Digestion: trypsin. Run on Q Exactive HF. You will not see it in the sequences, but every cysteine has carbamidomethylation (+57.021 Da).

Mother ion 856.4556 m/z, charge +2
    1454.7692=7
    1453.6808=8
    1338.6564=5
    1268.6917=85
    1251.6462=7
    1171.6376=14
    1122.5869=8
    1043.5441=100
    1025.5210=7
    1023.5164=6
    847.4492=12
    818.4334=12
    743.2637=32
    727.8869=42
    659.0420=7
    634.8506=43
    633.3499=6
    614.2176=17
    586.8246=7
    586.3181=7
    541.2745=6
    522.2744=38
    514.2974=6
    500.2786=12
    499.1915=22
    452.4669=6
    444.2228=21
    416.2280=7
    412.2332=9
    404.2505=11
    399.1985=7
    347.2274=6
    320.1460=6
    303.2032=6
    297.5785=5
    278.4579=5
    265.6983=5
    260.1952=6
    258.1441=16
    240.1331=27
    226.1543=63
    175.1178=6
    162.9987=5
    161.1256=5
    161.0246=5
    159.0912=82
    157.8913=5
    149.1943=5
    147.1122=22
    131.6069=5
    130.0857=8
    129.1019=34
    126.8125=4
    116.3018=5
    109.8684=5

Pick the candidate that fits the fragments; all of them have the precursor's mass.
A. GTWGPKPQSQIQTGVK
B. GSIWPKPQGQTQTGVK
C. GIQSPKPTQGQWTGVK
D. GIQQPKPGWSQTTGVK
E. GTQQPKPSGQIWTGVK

Result: B, GSIWPKPQGQTQTGVK.

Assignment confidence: strong, 90%
Fragment annotation: y1-H2O at 129.10, y1-NH3 at 130.09, y1 at 147.11, Imm-W at 159.09, PK internal at 226.15, b3-H2O at 240.13, b3 at 258.14, y3 at 303.20, y4 at 404.25, WPK internal at 412.23, a4 at 416.23, b4 at 444.22, y5-H2O at 514.30, y10^2 at 522.27, b5 at 541.27, y11^2 at 586.32, y11^2 13C at 586.82, y6 at 633.35, y12^2 at 634.85, y13^2 at 727.89, y8 at 818.43, precursor-H2O^2 at 847.45, y10 at 1043.54, y11 at 1171.64, y12 at 1268.69, y13 at 1454.77